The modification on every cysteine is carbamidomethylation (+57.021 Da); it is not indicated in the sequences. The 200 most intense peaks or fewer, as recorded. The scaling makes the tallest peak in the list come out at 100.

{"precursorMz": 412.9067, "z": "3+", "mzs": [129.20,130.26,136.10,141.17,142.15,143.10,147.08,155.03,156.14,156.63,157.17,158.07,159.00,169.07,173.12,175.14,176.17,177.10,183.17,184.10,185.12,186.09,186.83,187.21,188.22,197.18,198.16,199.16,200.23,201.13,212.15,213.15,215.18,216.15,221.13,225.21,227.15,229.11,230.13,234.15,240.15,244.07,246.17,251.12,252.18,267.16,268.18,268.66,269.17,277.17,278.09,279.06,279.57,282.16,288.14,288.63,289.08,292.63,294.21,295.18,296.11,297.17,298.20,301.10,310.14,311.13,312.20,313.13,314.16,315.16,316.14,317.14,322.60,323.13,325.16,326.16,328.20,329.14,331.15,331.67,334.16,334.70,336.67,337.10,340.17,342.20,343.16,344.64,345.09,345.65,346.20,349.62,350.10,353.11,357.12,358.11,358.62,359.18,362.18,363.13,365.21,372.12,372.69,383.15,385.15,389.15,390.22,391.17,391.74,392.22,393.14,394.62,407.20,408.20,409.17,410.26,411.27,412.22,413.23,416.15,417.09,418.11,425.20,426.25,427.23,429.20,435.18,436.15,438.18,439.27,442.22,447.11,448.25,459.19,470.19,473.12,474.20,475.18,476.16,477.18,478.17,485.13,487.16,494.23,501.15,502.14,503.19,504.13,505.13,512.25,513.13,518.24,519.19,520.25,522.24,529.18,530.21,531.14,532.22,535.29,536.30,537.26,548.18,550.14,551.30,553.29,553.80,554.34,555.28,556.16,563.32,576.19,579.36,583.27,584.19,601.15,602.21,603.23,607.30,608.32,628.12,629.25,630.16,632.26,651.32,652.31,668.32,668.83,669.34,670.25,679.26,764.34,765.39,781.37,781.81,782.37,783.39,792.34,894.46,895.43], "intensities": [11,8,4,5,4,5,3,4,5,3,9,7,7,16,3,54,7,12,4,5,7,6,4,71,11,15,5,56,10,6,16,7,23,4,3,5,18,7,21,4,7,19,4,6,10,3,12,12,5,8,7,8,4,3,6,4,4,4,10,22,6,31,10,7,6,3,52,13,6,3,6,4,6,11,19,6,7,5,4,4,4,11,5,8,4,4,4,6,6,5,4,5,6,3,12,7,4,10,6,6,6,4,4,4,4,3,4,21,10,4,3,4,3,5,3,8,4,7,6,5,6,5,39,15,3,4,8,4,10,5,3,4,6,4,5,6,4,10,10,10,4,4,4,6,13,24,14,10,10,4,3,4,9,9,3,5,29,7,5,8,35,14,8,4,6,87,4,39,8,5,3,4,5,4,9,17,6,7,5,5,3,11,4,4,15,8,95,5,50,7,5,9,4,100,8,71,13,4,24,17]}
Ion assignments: 781.37 (y6) | 668.32 (y5) | 553.29 (y4) | 175.14 (y1) | 312.20 (y2) | 425.20 (y3) | 536.30 (y4-17) | 894.46 (y7) | 391.17 (y6^2) | 230.13 (b3) | 325.16 (b4-18) | 895.43 (y7 13C) | 651.32 (y5-17) | 426.25 (y3 13C) | 537.26 (y4-17 13C) | 334.70 (y5^2) | 652.31 (y5-17 13C)
Leading candidate: GATLILDQIHR (very strong)
Mods: none
Calculated monoisotopic mass: 1235.6986 Da
Precursor error: -0.3 ppm
Bond coverage: 8 of 10
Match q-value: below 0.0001
Protein: Cupin 4 (Tery_3032, Q10ZZ1)
Location: 83-93
Organism: Trichodesmium erythraeum
Order not shown by the fragments: G1-T3

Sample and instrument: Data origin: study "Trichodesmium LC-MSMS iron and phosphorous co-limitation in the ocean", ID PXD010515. The analysed material came from Trichodesmium erythraeum IMS101. The digestion used trypsin. Spectrometer: Orbitrap Fusion. Fragment m/z values are accurate only to about 0.5.